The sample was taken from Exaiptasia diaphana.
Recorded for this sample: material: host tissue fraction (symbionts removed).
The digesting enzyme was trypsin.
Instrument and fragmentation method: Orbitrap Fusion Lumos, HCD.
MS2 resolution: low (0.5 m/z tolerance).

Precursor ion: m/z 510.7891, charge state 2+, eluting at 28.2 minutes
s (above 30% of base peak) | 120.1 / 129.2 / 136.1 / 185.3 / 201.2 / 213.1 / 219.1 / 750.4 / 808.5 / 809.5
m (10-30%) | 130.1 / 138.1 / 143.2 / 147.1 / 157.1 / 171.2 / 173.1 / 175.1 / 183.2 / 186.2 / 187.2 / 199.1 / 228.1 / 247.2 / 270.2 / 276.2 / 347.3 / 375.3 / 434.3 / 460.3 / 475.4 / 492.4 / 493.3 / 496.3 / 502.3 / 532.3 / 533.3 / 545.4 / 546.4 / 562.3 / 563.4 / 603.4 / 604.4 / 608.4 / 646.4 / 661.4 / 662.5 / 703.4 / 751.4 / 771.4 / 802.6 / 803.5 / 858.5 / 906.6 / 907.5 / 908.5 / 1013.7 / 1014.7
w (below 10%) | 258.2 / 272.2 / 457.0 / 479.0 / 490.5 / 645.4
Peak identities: 147.1 [y1] | 276.2 [y2] | 347.3 [y3] | 434.3 [y4] | 562.3 [y5] | 661.4 [y6] | 808.5 [y7] | 907.5 [y8] | 213.1 [b2] | 129.2 [y1-H2O] | 258.2 [y2-H2O] | 185.3 [a2] | 120.1 [immonium F] | 563.4 [y5 isotope] | 662.5 [y6 isotope] | 809.5 [y7 isotope] | 908.5 [y8 isotope]
First choice: LVFVQSAEK (99%)
Chemical formula: C47H77N11O14 | Calculated mass: 1019.5651 Da | Observed mass: 1019.564 Da